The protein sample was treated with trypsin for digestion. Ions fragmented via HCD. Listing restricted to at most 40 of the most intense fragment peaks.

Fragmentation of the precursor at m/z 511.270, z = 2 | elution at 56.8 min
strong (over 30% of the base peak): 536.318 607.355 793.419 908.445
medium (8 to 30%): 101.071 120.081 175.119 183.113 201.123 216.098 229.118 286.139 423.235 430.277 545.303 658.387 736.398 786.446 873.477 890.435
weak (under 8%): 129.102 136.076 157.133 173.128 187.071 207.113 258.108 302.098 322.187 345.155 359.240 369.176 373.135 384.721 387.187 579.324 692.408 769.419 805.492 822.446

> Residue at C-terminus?
Residue: arginine (R).

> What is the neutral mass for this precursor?
First m/z − 1.00728, then × 2: 1020.525 Da.

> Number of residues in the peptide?
9 residues.

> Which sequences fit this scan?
{"LDGEAITFR": 0.99}

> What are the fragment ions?
y7 at 793.419, y8 at 908.445, y5 at 607.355, y4 at 536.318, b2 at 229.118, y3 at 423.235, a2 at 201.123, immonium F at 120.081, y1 at 175.119, y6 at 736.398, b3 at 286.139, y8-H2O at 890.435, GEA internal at 258.108, GE internal at 187.071, DGE internal at 302.098, y2 at 322.187, DGEA internal at 373.135